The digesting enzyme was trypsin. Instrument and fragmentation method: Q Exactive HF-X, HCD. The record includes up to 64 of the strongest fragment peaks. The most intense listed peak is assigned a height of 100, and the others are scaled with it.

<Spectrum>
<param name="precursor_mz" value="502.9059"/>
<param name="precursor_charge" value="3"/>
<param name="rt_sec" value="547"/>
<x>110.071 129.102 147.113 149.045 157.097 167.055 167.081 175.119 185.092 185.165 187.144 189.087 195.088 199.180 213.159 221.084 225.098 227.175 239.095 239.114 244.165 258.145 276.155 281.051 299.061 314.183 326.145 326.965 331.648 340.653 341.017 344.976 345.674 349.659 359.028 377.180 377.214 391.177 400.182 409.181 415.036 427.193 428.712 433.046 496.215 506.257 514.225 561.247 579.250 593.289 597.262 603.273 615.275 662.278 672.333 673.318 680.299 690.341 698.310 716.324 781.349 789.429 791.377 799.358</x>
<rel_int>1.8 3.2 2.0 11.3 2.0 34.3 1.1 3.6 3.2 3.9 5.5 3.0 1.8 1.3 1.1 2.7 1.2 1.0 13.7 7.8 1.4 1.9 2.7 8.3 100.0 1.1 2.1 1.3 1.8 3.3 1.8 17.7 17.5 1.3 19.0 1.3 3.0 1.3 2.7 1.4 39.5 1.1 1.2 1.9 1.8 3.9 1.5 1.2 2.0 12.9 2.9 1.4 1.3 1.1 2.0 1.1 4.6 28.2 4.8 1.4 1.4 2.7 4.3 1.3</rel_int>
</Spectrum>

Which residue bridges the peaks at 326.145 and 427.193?
The two peaks differ by 101.048; this matches threonine (T), residue mass 101.048.

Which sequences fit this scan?
THSTSTTTPSETTR, 99%

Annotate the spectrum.
175.119 y1 | 377.214 y3 | 506.257 y4 | 593.289 y5 | 690.341 y6 | 345.674 y6++ | 239.114 b2 | 326.145 b3 | 427.193 b4 | 514.225 b5 | 615.275 b6 | 716.324 b7 | 672.333 y6-H2O | 673.318 y6-NH3 | 496.215 b5-H2O | 597.262 b6-H2O | 698.310 b7-H2O | 349.659 b7-H2O++ | 799.358 b8-H2O | 400.182 b8-H2O++ | 110.071 immonium H

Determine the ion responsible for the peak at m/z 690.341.
m/z 690.341: y6, the last 6 residues (PSETTR), charge 1+.